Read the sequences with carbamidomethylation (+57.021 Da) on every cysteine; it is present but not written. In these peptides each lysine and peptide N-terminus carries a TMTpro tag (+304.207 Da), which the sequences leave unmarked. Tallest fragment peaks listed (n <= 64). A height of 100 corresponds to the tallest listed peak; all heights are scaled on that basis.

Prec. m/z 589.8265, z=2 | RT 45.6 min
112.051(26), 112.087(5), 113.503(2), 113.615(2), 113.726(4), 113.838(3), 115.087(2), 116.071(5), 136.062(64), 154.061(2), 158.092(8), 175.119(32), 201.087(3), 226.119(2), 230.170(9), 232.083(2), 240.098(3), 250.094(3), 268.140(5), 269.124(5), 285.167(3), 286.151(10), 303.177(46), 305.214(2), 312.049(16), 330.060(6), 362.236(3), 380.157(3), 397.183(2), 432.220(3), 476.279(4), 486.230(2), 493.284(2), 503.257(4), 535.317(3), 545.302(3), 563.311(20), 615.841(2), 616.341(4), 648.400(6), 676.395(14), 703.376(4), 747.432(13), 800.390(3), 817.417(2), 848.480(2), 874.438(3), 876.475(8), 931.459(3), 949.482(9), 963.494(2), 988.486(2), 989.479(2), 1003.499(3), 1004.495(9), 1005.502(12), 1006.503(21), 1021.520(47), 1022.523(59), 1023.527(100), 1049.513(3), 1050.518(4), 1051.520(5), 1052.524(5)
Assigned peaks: 175.119 (y1 +R); 303.177 (y2 +Q); 432.220 (y3 +E); 503.257 (y4 +A); 616.341 (y5 +L); 703.376 (y6 +S); 817.417 (y7 +N); 362.236 (b1 +G); 476.279 (b2 +N); 563.311 (b3 +S); 676.395 (b4 +L); 747.432 (b5 +A); 876.475 (b6 +E); 158.092 (y1-NH3); 285.167 (y2-H2O); 286.151 (y2-NH3); 486.230 (y4-NH3); 800.390 (y7-NH3); 545.302 (b3-H2O); 535.317 (a3); 648.400 (a4); 848.480 (a6); 112.087 (imm R-NH3); 305.214 (tag ion)
Top hit: GNSLAEQR (confidence 99%)
Mods: only the fixed ones | Mass error: +0.7 ppm | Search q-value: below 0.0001

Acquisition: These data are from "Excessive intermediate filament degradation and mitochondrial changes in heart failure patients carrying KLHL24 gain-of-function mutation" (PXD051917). This sample is of Homo sapiens origin. The enzyme used for digestion was trypsin. Fragmentation was carried out by HCD, with Orbitrap Exploris 480 as the instrument.